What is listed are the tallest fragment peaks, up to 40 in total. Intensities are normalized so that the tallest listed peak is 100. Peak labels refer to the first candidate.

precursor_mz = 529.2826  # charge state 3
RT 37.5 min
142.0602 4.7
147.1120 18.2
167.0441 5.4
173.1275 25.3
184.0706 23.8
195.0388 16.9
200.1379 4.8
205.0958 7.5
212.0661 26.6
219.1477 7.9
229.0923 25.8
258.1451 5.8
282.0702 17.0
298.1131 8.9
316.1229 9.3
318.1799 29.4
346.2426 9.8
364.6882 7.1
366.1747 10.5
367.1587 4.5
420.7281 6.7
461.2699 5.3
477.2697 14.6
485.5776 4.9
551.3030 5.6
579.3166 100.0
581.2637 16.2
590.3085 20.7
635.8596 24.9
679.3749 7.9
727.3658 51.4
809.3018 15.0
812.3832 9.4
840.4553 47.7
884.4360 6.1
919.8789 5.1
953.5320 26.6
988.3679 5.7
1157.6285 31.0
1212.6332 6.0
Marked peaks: 147.1120 [y1 +K], 346.2426 [y3 +AK], 461.2699 [y4 +D], 590.3085 [y5 +E], 727.3658 [y6 +H], 840.4553 [y7 +I], 420.7281 [y7++], 953.5320 [y8 +I], 477.2697 [y8++], 1157.6285 [y10 +GF], 579.3166 [y10++], 635.8596 [y11++ +I], 679.3749 [y12++ +S], 229.0923 [b2 +NN], 316.1229 [b3 +S], 212.0661 [b2-NH3], 298.1131 [b3-H2O], 200.1379 [int. AK], 205.0958 [int. GF], 258.1451 [int. SIG], 318.1799 [int. IGF]
Proposed peptide: NNSIGFIIHEDAKK [99%]
Modifications: none; Matched intensity: 71%; Measured neutral mass: 1584.826 Da; Peptide ends: one end was not made by the enzyme

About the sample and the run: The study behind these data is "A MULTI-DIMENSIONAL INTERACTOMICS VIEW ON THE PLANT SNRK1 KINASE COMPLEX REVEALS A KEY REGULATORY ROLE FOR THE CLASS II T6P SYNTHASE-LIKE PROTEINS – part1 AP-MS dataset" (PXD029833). The sample material stems from Arabidopsis thaliana. The protease here was trypsin.